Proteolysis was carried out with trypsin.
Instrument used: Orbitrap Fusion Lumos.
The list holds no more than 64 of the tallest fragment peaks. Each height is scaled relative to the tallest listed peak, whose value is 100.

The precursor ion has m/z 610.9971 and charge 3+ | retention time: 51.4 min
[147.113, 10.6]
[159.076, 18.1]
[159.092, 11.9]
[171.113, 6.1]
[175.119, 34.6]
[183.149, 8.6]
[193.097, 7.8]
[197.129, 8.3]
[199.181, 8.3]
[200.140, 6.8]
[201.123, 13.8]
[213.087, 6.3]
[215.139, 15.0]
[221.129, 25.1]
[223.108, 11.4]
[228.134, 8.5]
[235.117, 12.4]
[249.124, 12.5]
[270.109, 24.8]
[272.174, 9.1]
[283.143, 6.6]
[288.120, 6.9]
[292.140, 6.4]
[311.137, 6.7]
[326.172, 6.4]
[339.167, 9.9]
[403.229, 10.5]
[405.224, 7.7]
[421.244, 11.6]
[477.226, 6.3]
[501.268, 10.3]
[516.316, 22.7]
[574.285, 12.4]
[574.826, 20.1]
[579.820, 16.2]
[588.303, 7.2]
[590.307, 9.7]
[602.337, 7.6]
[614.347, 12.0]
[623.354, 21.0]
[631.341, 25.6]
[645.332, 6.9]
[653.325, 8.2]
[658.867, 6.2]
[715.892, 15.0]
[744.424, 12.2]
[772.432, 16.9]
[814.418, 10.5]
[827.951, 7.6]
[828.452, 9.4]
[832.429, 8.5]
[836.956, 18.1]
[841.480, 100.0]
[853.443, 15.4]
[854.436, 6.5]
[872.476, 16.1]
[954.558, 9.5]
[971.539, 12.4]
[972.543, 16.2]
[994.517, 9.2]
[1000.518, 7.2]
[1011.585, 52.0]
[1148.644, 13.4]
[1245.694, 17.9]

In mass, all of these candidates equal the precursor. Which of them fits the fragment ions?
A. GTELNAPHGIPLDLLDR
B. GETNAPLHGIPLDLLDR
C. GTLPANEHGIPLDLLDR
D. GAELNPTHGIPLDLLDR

GTELNAPHGIPLDLLDR, candidate A.

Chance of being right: 99%
Marked peaks: 841.48 is y7, 1011.59 is y9, 175.12 is y1, 631.34 is y5, 270.11 is b3-H2O, 516.32 is y4, 623.35 is y11++, 574.83 is y10++, 836.96 is y15++, 159.08 is b2, 1245.69 is y11, 772.43 is y14++, 715.89 is y13++, 1148.64 is y10, 235.12 is internal-PH, 744.42 is y6, 614.35 is y11-H2O++, 421.24 is y7++, 403.23 is y3, 954.56 is y8, 828.45 is y15-NH3++, 228.13 is internal-LN, 405.22 is internal-PHGI, 827.95 is y15-H2O++, 288.12 is b3, 200.14 is internal-LN-CO, 283.14 is internal-NAP, 326.17 is internal-PLD, 292.14 is internal-PHG, 658.87 is y12++, 171.11 is internal-GI